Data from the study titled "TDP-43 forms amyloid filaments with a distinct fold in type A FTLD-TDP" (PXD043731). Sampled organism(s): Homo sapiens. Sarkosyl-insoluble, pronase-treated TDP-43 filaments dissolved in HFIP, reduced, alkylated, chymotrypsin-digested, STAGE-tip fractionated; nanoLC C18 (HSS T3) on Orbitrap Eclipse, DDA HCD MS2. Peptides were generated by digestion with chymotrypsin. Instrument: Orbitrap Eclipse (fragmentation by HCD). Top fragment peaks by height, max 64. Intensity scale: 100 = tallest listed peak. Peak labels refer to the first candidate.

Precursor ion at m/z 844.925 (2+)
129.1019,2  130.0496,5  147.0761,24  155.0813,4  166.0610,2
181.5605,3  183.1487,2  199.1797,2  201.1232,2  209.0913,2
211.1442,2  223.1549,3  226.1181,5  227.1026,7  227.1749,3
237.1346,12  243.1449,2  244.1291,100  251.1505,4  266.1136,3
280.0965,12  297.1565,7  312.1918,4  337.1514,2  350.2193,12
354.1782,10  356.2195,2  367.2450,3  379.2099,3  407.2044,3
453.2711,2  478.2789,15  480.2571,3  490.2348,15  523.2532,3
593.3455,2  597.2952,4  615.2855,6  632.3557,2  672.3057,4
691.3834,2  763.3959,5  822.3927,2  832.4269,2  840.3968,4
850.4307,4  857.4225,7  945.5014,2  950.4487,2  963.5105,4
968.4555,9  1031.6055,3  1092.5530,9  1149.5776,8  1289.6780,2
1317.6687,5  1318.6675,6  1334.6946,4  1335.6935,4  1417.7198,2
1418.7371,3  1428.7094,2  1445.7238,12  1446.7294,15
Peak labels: 147.0761 is y1; 244.1291 is y2; 597.2952 is y6; 237.1346 is b2; 350.2193 is b3; 478.2789 is b4; 632.3557 is b6; 763.3959 is b7; 850.4307 is b8; 963.5105 is b9; 1092.5530 is b10; 1149.5776 is b11; 1317.6687 is b13; 1445.7238 is b14; 130.0496 is y1-NH3; 226.1181 is y2-H2O; 227.1026 is y2-NH3; 354.1782 is y3-H2O; 523.2532 is y5-NH3; 822.3927 is y8-NH3; 832.4269 is b8-H2O; 945.5014 is b9-H2O; 1428.7094 is b14-NH3; 1289.6780 is a13; 1417.7198 is a14; 155.0813 is int(PG); 201.1232 is int(SL); 223.1549 is int(HL-CO); 251.1505 is int(HL); 297.1565 is int(PAQ); 379.2099 is int(HLQ); 615.2855 is int(PGMSLE); 1318.6675 is b13 iso1; 1446.7294 is b14 iso1
Call: VHLQPGMSLEGPAQPQ (99%)
Modifications: none
Intensity explained: 73%
Backbone bonds with an ion: 12 of 15
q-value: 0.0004
Protein match: Bifunctional coenzyme A synthase (COASY, Q13057)
Protein positions: 39-54
Taxon: Homo sapiens
Termini: one end was not made by the enzyme
Order not shown by the fragments: V1-H2, P5-G6, P12-A13